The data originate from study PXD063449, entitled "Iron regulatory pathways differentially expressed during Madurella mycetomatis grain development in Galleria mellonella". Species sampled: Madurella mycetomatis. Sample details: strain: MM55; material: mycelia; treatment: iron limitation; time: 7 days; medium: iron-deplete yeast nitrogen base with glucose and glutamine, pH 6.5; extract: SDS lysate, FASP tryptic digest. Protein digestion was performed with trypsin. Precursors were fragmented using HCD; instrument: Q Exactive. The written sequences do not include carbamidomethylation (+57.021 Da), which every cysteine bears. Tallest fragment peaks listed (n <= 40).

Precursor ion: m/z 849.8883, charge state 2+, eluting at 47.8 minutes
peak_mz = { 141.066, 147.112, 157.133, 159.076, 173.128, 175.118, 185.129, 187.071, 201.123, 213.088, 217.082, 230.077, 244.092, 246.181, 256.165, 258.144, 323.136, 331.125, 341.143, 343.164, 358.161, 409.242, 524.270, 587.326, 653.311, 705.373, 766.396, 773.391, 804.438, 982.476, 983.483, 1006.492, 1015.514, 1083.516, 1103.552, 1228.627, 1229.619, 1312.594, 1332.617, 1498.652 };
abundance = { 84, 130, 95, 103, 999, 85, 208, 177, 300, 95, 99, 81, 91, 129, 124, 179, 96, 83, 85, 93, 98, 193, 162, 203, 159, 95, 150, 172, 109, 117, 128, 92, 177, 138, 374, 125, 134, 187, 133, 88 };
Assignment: SLGEGGDTSELEDYVK - near certain
Modified residues: none; Chemical formula: C71H111N17O31; Mass error: -0.7 ppm; Share of listed intensity explained: 60%; Precursor neutral mass: 1697.762 Da
Annotated peaks:
ion	m/z
y1	147.112
y2	246.181
y3	409.242
y4	524.270
y5	653.311
y6	766.396
y8	982.476
y9	1083.516
y12	1312.594
y14	1498.652
b2	201.123
b3	258.144
a2	173.128
internal GE-CO	159.076
internal GE	187.071
internal DT	217.082
internal GGD	230.077
internal GEG	244.092
internal GGDT	331.125
internal LED	358.161
y8 iso1	983.483